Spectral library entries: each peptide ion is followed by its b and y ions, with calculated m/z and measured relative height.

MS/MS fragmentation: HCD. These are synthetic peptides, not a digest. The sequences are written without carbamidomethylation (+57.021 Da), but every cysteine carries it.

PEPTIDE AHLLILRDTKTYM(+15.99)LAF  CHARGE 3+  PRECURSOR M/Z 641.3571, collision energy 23
166.086 (721) y(1)
209.103 (999) b(2)
237.123 (250) y(2)
322.187 (388) b(3)
350.207 (28) y(3)
409.274 (28) b(7)(2+)
435.271 (83) b(4)
466.787 (55) b(8)(2+)
548.355 (55) b(5)
581.359 (55) b(10)(2+)
687.858 (55) y(11)(2+)
713.414 (28) b(12)(2+)
744.400 (139) y(12)(2+)
786.932 (111) b(13)(2+)
800.942 (416) y(13)(2+)
843.474 (222) b(14)(2+)
857.484 (999) y(14)(2+)
878.993 (444) b(15)(2+)

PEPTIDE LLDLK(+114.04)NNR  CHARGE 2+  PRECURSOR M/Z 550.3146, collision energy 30
175.119 (50) y(1)
227.175 (170) b(2)
289.162 (40) y(2)
323.175 (20) y(4)(2+)
342.202 (220) b(3)
379.717 (70) y(5)(2+)
403.205 (180) y(3)
437.230 (130) y(6)(2+)
455.286 (40) b(4)
493.773 (160) y(7)(2+)
645.343 (390) y(4)
697.424 (30) b(5)
758.427 (240) y(5)
873.454 (999) y(6)
986.538 (130) y(7)

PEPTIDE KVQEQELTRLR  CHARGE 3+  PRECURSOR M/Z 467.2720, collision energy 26
175.119 (50) y(1)
228.171 (60) b(2)
288.203 (10) y(2)
329.722 (120) y(5)(2+)
356.229 (20) b(3)
394.243 (20) y(6)(2+)
458.272 (130) y(7)(2+)
485.272 (20) b(4)
522.793 (170) y(8)(2+)
545.352 (10) y(4)
556.807 (10) b(9)(2+)
586.823 (999) y(9)(2+)
613.349 (20) b(10)(2+)
636.357 (959) y(10)(2+)
742.373 (20) b(6)

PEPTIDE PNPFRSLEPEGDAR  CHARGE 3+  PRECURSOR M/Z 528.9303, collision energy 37
175.119 (150) y(1)
181.095 (20) y(3)(2+)
212.103 (310) b(2)
246.156 (999) y(2)
322.654 (80) y(6)(2+)
361.183 (20) y(3)
418.204 (140) y(4)
471.246 (30) b(8)(2+)
547.247 (90) y(5)
565.283 (40) y(10)(2+)
638.818 (30) y(11)(2+)
644.300 (350) y(6)
687.344 (609) y(12)(2+)
699.357 (10) b(6)
744.365 (190) y(13)(2+)
773.342 (40) y(7)
886.427 (20) y(8)
941.484 (30) b(8)
973.458 (60) y(9)

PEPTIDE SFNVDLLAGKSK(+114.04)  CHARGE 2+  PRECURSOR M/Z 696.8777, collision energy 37
235.108 (659) b(2)
261.156 (470) y(1)
349.151 (500) b(3)
448.219 (110) b(4)
476.283 (270) y(3)
533.304 (829) y(4)
604.341 (939) y(5)
676.330 (919) b(6)
717.425 (659) y(6)
789.414 (170) b(7)
830.509 (470) y(7)
945.536 (999) y(8)
1044.605 (210) y(9)
1158.648 (180) y(10)

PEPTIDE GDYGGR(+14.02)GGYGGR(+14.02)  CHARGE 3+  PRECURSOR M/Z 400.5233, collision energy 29
173.056 (60) b(2)
189.135 (20) y(1)
303.178 (60) y(3)
404.215 (150) y(8)(2+)
432.725 (999) y(9)(2+)
466.241 (20) y(4)
514.257 (480) y(10)(2+)
523.262 (20) y(5)
580.284 (80) y(6)